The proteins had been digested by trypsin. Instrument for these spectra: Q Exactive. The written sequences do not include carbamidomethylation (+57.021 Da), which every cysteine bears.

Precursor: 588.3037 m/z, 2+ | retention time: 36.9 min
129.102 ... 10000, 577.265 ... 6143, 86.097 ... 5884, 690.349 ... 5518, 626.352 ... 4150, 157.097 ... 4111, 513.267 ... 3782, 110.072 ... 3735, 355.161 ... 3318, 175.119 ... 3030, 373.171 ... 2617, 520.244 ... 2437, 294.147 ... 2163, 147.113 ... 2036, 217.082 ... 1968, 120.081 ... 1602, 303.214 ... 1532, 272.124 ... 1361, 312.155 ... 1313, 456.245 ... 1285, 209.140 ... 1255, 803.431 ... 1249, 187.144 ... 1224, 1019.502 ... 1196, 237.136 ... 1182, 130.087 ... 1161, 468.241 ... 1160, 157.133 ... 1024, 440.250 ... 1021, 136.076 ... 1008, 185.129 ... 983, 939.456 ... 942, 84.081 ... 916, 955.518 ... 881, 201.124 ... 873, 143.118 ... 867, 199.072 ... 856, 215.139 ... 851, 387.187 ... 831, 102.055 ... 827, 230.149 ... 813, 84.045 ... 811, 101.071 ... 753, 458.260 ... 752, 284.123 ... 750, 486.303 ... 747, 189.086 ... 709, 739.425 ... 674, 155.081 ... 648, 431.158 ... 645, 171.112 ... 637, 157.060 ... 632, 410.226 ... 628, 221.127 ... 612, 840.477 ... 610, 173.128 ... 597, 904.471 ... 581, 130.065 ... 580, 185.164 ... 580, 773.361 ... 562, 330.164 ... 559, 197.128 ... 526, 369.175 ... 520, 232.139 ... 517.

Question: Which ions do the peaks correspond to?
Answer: 147.11 = y1 +K | 294.15 = y2 +M[+15.9949] | 520.24 = y4 +PE | 577.27 = y5 +G | 690.35 = y6 +L | 803.43 = y7 +I | 904.47 = y8 +T | 1019.50 = y9 +D | 157.10 = b2 +GV | 272.12 = b3 +D | 373.17 = b4 +T | 130.09 = y1-NH3 | 230.15 = y2-CH4SO | 456.25 = y4-CH4SO | 513.27 = y5-CH4SO | 626.35 = y6-CH4SO | 840.48 = y8-CH4SO | 355.16 = b4-H2O | 468.24 = b5-H2O | 129.10 = a2 | 143.12 = internal LG-CO | 155.08 = internal GP | 171.11 = internal LG | 187.14 = internal TI-CO | 189.09 = internal DT-CO | 197.13 = internal TI-H2O | 199.07 = internal DT-H2O | 215.14 = internal TI | 217.08 = internal DT | 284.12 = internal GPE | 312.16 = internal DTI-H2O | 330.16 = internal DTI | 431.16 = internal GPEM[+15.9949] | 84.05 = Imm-E-H2O | 84.08 = Imm-K-NH3 | 86.10 = Imm-L/I | 102.06 = Imm-E

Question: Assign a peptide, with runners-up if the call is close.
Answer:
1) GVDTILGPEM[+15.9949]K, 99%

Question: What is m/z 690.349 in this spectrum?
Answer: m/z 690.349 is labelled y6, which refers to the last 6 residues (LGPEMK), charge 1+.

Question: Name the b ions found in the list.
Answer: b2, b3 and b4.

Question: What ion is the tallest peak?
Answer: The m/z 129.102 peak is a2, meaning the first 2 residues (GV), charge 1+, minus CO.

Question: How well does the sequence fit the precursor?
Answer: The m/z calculates to 588.3025, so the error is +2.1 ppm.